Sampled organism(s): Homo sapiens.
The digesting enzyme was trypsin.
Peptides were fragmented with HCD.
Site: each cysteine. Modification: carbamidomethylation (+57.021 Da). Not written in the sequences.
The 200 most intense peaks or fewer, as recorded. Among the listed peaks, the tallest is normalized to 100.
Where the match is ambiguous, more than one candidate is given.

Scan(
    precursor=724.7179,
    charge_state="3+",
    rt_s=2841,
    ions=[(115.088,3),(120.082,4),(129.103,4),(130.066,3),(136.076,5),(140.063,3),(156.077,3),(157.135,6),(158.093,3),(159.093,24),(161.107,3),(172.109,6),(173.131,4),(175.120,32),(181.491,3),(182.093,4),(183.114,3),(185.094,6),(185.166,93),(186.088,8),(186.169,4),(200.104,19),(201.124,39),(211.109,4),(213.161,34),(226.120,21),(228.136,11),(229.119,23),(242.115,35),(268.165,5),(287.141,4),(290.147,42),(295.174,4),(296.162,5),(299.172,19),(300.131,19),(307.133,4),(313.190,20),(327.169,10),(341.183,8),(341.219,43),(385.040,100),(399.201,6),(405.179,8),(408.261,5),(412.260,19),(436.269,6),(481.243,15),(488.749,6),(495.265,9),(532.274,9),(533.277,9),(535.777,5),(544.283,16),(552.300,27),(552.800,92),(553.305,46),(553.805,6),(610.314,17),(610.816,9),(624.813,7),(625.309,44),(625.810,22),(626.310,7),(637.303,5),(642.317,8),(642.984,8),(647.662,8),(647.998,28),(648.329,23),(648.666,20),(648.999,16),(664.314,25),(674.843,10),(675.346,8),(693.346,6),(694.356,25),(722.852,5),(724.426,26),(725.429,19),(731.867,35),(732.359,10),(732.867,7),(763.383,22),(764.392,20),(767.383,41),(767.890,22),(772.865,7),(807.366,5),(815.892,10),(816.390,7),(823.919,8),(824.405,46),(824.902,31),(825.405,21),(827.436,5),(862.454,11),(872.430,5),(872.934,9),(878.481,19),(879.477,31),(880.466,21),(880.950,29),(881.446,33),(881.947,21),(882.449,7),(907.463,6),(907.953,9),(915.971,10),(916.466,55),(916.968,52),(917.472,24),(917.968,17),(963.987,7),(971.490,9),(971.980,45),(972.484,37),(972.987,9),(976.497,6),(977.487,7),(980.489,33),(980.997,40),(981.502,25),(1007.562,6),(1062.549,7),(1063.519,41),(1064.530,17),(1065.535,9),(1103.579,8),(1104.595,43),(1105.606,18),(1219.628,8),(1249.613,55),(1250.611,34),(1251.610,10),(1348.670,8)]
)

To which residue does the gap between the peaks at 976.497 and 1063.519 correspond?
The spacing of 87.022 matches serine (S), whose residue mass is 87.032.

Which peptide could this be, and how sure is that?
IVQALNANVWSNVVMKN(deam)DR
Estimated confidence: 0.99
Not ruled out: -

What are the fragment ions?
ion	m/z
y1-NH3	158.09
imm. W	159.09
int. QA-CO	172.11
y1	175.12
a2	185.17
int. NA	186.09
a2 13C	186.17
int. QA	200.10
b2	213.16
int. VQ	228.14
y2	290.15
int. VQA	299.17
int. NAN	300.13
int. QAL	313.19
b3	341.22
int. NANV	399.20
y3	405.18
b4	412.26
y8(2+)	488.75
y9(2+)	532.27
y4	533.28
y10(2+)	625.31
y10(2+) 13C	625.81
y10(2+) 13C2	626.31
y5	664.31
y11(2+)	674.84
y11(2+) 13C	675.35
y12-H2O(2+)	722.85
y12(2+)	731.87
y6	763.38
y6 13C	764.39
y13(2+)	767.38
y13(2+) 13C	767.89
y14-NH3(2+)	815.89
y14-NH3(2+) 13C	816.39
y14(2+)	824.41
y14(2+) 13C	824.90
y14(2+) 13C2	825.41
y7	862.45
y15-NH3(2+)	872.43
y15-NH3(2+) 13C	872.93
y15(2+)	880.95
y15(2+) 13C	881.45
y15(2+) 13C2	881.95
y15(2+) 13C3	882.45
y16-H2O(2+)	907.46
y16-NH3(2+)	907.95
y16(2+)	916.47
y16(2+) 13C	916.97
y16(2+) 13C2	917.47
y16(2+) 13C3	917.97
y17-H2O(2+)	971.49
y17-NH3(2+)	971.98
y17-NH3(2+) 13C	972.48
y17-NH3(2+) 13C2	972.99
y8	976.50
y17(2+)	980.49
y17(2+) 13C	981.00
y17(2+) 13C2	981.50
y9	1063.52
y9 13C	1064.53
y9 13C2	1065.54
y10	1249.61
y10 13C	1250.61
y10 13C2	1251.61
y11	1348.67